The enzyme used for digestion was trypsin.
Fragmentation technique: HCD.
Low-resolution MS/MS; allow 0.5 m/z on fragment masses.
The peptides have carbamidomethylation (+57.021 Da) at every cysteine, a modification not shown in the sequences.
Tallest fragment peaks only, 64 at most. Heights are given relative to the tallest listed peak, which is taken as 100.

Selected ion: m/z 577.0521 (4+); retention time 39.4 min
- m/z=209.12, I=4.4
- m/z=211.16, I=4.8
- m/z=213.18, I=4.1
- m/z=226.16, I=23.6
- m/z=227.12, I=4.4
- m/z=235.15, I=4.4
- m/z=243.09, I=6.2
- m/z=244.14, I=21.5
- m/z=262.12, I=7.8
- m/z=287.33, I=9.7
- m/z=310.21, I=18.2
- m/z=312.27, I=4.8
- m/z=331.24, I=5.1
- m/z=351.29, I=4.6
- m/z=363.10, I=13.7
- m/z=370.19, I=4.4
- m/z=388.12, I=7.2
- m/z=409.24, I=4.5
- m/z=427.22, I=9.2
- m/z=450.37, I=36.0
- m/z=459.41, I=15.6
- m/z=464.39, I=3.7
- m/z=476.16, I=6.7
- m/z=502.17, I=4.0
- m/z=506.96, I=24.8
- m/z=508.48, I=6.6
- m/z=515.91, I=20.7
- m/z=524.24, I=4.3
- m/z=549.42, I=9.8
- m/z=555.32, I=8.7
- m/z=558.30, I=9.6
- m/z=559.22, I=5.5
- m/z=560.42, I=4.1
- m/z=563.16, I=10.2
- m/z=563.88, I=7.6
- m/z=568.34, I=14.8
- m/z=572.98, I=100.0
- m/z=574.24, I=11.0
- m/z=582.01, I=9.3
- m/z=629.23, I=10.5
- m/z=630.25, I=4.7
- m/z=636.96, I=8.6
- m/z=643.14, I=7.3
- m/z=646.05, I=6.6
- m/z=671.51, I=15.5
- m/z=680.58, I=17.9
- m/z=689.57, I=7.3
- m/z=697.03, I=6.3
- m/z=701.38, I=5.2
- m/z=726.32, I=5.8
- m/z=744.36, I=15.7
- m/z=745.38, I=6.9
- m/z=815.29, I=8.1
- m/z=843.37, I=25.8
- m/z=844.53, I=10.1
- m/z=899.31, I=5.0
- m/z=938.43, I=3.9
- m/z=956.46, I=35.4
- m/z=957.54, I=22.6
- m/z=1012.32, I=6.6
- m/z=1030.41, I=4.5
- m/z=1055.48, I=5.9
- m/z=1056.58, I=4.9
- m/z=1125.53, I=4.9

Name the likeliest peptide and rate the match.
ESYHREDLIFSLNKPLTDK [high, 99%]

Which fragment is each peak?
244.14: y2-18
262.12: y2
287.33: y5^2+
351.29: y6^2+
363.10: y3
450.37: b7-18^2+
459.41: b7^2+
476.16: y4
508.48: y9^2+
515.91: b8^2+
555.32: y5-18
582.01: y10^2+
636.96: b10-18^2+ or y16-18^3+
646.05: b10^2+
680.58: b11-18^2+
689.57: b11^2+
701.38: y6
815.29: y7
899.31: b7-18
1030.41: b8
1125.53: b9-18

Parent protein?
Plipastatin synthase subunit E (ppsE, O31827), residues 232 to 250.

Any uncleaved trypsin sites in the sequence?
The missed-cleavage count is 1, with no cut after R5.

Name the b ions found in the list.
b7, b8, b10 and b11.

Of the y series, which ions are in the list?
y2, y3, y4, y5, y6, y7, y9 and y10.